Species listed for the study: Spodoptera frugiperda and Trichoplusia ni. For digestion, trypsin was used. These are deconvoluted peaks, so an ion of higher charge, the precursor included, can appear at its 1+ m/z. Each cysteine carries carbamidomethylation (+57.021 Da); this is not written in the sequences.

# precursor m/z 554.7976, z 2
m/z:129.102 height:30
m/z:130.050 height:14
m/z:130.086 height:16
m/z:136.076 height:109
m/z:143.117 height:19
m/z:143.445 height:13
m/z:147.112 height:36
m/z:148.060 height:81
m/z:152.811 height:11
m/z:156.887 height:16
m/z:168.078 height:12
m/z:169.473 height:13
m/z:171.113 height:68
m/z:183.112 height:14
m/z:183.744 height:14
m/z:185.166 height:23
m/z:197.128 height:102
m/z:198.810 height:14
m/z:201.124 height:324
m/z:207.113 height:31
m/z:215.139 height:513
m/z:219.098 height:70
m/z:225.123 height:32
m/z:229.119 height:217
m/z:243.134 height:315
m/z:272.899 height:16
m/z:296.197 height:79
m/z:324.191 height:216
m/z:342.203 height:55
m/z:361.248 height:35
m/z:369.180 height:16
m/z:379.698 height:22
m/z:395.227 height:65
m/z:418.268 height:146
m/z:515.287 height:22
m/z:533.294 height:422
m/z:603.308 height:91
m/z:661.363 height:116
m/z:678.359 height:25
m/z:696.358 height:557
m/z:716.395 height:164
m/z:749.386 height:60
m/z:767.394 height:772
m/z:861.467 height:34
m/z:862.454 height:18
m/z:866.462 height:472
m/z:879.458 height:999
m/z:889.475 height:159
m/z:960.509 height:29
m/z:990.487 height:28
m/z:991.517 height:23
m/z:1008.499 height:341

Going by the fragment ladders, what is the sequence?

Precursor (2+) at m/z 554.7976: neutral mass 1107.581 Da.

y ladder (C-terminus first), start = water + proton (19.018):
y1 147.112: +128.094 = K
y3 361.248: +214.136 = a gap (could be L/I + T, in either order)
y4 418.268: +57.020 = G
y5 533.294: +115.026 = possibly D
y6 696.358: +163.064 = Y
y7 767.394: +71.036 = A
y8 866.462: +99.068 = V
How far from the last y ion to MH+? 242.13 = a gap (could be E + L/I, or K + N, in either order)

b series, N-terminal end first, starting from the mass of a proton (1.007):
b2 243.134: +242.127 = a gap (could be E + L/I, or K + N, in either order)
b3 342.203: +99.069 = V

Partial sequence: [242.127 Da]VAY[115.026 Da]G[214.136 Da]K.

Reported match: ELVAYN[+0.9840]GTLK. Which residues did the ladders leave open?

The gap of 242.127 is EL, calculated 242.127.
The gap of 115.026 is N[+0.9840], calculated 115.027.
The gap of 214.136 is TL, calculated 214.132.
The peptide's calculated mass is 1107.581 Da.

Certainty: 99%
Explained peaks: 767.394 = y7; 696.358 = y6; 215.139 = a2; 866.462 = y8; 533.294 = y5; 243.134 = b2; 324.191 = b3-H2O; 418.268 = y4; 136.076 = imm Y; 171.113 = int VA; 395.227 = b4-H2O; 749.386 = y7-H2O; 342.203 = b3; 147.112 = y1; 361.248 = y3; 225.123 = b2-H2O; 129.102 = y1-H2O; 515.287 = y5-H2O; 143.117 = int VA-CO; 130.086 = y1-NH3